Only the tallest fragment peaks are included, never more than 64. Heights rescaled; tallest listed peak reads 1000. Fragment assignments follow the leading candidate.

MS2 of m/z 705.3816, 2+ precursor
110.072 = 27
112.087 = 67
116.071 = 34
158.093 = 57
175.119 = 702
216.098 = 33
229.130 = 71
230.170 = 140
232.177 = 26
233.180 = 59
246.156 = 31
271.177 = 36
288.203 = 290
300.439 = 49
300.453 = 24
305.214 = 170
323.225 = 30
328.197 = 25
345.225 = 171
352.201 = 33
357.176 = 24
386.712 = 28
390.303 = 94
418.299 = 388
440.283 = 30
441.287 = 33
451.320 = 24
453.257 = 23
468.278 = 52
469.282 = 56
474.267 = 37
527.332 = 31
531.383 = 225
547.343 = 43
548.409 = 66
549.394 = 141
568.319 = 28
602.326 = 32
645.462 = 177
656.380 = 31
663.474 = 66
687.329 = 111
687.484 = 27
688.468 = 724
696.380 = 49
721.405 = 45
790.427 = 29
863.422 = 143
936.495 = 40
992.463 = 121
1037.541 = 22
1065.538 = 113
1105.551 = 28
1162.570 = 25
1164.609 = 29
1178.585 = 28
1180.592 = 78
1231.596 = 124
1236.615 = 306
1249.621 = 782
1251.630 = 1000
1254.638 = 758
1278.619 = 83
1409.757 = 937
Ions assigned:
mz,ion
175.119,y1
246.156,y2
345.225,y3
474.267,y4
602.326,y5
863.422,y8
992.463,y9
418.299,b1
547.343,b2
721.405,b4
936.495,b6
1065.538,b7
1164.609,b8
158.093,y1-NH3
229.130,y2-NH3
328.197,y3-NH3
790.427,b5-H2O
390.303,a1
1037.541,a7
696.380,prec-H2O++
1409.757,prec
357.176,int. QEV
112.087,immonium R-NH3
305.214,tag ion
ID: (+304.21)-LESSSQEVAR (prob. 0.99)
Modifications: a TMTpro tag on the N-terminus | Molecular formula: C52[13C]7H101N15[15N]2O22 | Monoisotopic mass: 1408.7483 Da | Precursor mass error: +0.3 ppm | Backbone bonds with an ion: 8 of 9 | Protein's organism: Homo sapiens | Stretches of unproven order: none

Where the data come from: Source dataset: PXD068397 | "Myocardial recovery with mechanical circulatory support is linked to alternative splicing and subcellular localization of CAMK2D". This sample is of Homo sapiens origin. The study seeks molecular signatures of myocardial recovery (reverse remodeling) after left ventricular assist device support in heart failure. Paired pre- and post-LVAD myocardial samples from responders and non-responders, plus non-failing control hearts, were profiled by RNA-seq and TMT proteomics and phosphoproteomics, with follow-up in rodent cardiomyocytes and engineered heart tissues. Digestion protease: trypsin. Measurements were performed with Q Exactive HF-X as the instrument. These are deconvoluted peaks, so an ion of higher charge, the precursor included, can appear at its 1+ m/z.